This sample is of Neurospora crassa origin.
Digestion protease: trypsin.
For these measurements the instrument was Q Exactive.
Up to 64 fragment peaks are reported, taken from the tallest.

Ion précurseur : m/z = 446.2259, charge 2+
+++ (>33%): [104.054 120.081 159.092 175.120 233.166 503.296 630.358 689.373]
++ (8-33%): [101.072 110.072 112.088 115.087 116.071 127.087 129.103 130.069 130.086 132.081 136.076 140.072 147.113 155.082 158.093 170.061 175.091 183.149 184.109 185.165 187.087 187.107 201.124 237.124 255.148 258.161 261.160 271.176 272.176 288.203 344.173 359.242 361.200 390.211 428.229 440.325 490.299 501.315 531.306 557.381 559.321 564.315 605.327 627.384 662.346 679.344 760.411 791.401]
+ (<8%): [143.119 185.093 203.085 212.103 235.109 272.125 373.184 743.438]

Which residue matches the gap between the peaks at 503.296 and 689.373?
The spacing comes out at 186.077. That corresponds to tryptophan (W), residue mass 186.079.

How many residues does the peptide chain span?
7 residues.

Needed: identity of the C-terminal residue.
The residue is arginine (R).

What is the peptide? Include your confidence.
MAWLQSR
Estimated confidence: strong, 90%

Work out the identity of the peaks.
101.072: Q immonium
104.054: M immonium
112.088: R-17 immonium
158.093: y1-17
159.092: W immonium
175.091: a2
175.120: y1
203.085: b2
373.184: y3-17
390.211: y3
428.229: int(WLQ)
503.296: y4
689.373: y5
760.411: y6